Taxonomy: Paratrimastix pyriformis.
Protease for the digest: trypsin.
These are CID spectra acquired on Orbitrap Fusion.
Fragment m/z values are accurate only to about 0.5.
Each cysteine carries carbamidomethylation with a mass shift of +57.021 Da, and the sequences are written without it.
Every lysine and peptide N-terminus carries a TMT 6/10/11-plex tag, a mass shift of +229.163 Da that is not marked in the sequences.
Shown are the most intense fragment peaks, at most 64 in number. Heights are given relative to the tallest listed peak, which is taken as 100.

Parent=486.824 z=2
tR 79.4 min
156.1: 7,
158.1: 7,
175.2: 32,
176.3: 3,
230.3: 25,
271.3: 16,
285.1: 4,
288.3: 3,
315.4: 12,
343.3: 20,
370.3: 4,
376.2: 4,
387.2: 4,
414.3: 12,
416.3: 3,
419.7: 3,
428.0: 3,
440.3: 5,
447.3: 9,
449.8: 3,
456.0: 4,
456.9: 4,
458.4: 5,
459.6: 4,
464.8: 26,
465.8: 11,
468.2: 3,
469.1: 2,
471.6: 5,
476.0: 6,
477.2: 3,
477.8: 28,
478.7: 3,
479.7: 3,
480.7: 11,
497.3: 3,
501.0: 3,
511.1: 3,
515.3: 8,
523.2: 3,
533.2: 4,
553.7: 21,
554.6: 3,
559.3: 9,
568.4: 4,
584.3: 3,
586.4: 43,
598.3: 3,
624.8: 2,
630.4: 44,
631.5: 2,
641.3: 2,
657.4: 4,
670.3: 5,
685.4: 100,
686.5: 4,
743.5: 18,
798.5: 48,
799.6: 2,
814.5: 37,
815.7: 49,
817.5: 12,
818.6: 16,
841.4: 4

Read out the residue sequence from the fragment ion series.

Precursor at m/z 486.824 and 2+, hence neutral mass 971.633 Da.

Series: y; read from: C-terminus; start: water plus a proton (19.018):
y1 175.2: +156.2 = R
y2 288.3: +113.1 = L/I
y3 387.2: +98.9 = V
y4 458.4: +71.2 = A
y5 559.3: +100.9 = T
y6 630.4: +71.1 = A
Last y -> MH+ (whole peptide): 342.2 = L/I with the terminal +229.16

Reading the b ions from the N-terminus, with a proton (1.007) as the start:
b1 343.3: +342.3 = L/I with the terminal +229.16
b2 414.3: +71.0 = A
b3 515.3: +101.0 = T
b4 586.4: +71.1 = A
b5 685.4: +99.0 = V
b6 798.5: +113.1 = L/I
From the last b ion to the whole peptide (MH+, less water): 156.1 = R

The matched sequence, LATAVLR, has a theoretical mass of 971.633 Da. The masses do not tell L from I, so that choice is not read from the ladders.

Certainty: 99%
Fragment annotation:
685.4 → b5
798.5 → b6
630.4 → y6
586.4 → b4
175.2 → y1
477.8 → precursor-18^2+
343.3 → b1
271.3 → y5-18^2+ or y2-17
414.3 → b2
559.3 → y5
515.3 → b3
158.1 → y1-17
458.4 → y4
440.3 → y4-18
657.4 → a5
387.2 → y3
370.3 → y3-17
568.4 → b4-18
686.5 → b5 iso1
288.3 → y2
497.3 → b3-18
799.6 → b6 iso1
631.5 → y6 iso1